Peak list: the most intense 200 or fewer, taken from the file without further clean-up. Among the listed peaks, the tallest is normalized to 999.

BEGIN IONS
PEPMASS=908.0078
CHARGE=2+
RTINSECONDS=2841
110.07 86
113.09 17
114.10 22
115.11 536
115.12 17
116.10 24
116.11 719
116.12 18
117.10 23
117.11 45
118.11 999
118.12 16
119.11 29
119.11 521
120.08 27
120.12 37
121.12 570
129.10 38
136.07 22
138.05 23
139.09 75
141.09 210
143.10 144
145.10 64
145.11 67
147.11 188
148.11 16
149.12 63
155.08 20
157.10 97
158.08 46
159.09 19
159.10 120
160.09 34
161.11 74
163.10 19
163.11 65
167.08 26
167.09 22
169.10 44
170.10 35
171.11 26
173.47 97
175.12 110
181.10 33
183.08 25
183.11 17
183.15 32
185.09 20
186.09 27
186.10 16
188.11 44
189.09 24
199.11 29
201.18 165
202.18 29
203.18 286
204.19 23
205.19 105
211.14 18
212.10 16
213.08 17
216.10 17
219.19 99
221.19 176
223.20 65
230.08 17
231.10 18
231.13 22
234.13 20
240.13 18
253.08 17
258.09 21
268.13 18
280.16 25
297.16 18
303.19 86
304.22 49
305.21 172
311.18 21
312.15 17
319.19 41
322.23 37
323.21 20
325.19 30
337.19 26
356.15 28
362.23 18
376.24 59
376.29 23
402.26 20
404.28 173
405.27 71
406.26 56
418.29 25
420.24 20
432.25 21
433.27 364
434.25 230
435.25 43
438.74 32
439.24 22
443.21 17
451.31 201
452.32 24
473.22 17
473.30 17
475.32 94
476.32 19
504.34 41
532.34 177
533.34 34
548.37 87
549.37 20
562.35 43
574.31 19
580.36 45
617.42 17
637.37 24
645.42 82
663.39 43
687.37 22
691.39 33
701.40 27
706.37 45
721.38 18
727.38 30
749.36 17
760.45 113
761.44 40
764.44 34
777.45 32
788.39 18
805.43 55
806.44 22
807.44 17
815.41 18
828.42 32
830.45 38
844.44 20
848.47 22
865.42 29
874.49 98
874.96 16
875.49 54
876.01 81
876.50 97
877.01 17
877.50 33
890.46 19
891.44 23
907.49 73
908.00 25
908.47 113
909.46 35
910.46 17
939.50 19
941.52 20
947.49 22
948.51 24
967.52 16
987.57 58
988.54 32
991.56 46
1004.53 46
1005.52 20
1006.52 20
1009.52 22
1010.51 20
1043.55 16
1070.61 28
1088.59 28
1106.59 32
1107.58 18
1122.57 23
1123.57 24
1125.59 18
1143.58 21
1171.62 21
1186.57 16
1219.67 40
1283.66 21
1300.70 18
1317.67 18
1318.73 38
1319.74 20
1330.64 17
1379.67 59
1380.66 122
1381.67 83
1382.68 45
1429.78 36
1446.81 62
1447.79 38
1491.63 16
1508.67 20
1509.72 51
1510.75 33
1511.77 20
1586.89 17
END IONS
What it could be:
  [+304.2054]-QVLDNLTM[+15.9949]EK[+304.2054] (99%)
Cleavages seen: 8 of 9
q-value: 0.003
Protein's organism: Homo sapiens
Observed mass: 1814.001 Da
Fragment annotation: 115.11 is reporter ion, 115.12 is reporter ion, 116.11 is reporter ion, 116.12 is reporter ion, 117.11 is reporter ion, 118.11 is reporter ion, 118.12 is reporter ion, 119.11 is reporter ion, 119.11 is reporter ion, 120.12 is reporter ion, 121.12 is reporter ion, 405.27 is a1, 433.27 is b1, 451.31 is y1, 452.32 is y1 iso1, 504.34 is a2, 532.34 is b2, 533.34 is b2 iso1, 562.35 is y2-H2O, 580.36 is y2, 617.42 is a3, 645.42 is b3, 663.39 is y3-CH4SO, 760.45 is b4, 874.49 is b5, 876.01 is parent-CH4SO++, 908.00 is parent++, 941.52 is y5, 987.57 is b6, 991.56 is y6-CH4SO, 1070.61 is b7-H2O, 1106.59 is y7-CH4SO, 1283.66 is y8, 1300.70 is b9-CH4SO

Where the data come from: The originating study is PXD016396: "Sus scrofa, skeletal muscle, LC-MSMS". The sample originates from Sus scrofa domesticus. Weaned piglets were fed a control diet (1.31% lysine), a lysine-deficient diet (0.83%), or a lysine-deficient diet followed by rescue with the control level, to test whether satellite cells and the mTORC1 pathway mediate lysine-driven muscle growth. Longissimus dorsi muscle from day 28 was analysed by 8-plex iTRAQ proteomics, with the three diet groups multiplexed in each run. Sample conditions: run type: fraction series; strain: Duroc x Landrace x Large White crossbred; material: longissimus dorsi skeletal muscle; multiplexed diets: control (1.31% lysine), lysine deficiency (0.83% lysine), lysine rescue, pooled reference; fraction: 12. Digestion of the proteins employed trypsin. Fragment spectra were generated by HCD and measured on Orbitrap Fusion.